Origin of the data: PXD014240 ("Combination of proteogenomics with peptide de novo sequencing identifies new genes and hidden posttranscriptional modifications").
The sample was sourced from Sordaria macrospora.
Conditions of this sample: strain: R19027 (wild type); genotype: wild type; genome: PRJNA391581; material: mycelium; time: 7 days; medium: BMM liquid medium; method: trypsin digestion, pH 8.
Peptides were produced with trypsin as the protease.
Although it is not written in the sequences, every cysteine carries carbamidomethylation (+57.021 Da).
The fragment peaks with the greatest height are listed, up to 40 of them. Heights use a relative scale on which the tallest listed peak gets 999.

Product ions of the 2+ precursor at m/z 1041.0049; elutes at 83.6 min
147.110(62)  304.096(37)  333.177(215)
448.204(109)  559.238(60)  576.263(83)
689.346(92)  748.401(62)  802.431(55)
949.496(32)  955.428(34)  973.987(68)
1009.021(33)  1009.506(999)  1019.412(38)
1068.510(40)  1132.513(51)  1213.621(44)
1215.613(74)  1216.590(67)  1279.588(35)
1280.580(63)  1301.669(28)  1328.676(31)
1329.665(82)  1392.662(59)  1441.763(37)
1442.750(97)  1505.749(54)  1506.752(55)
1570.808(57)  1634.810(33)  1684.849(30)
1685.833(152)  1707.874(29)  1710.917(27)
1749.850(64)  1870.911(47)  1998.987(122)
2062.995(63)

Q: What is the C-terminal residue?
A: Lysine, symbol K.

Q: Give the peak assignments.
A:
y1 147.110
y3 333.177
y4 448.204
y5 576.263
y6 689.346
y7 802.431
y8 949.496
b2 304.096
b9 1132.513
b10 1279.588
b11 1392.662
b12 1505.749
y5-NH3 559.238
b8-CH4SO 955.428
b9-CH4SO 1068.510
b12 iso1 1506.752

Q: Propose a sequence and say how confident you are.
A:
  [Acetyl]-M[Oxidation]NAPDRFELFLLQDGEK [99%]

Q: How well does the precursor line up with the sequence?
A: theoretical_mz=1041.0040; error=+0.8 ppm.

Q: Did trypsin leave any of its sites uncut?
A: 1 in total, after R6.

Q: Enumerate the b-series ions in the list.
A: b2, b9, b10, b11 and b12.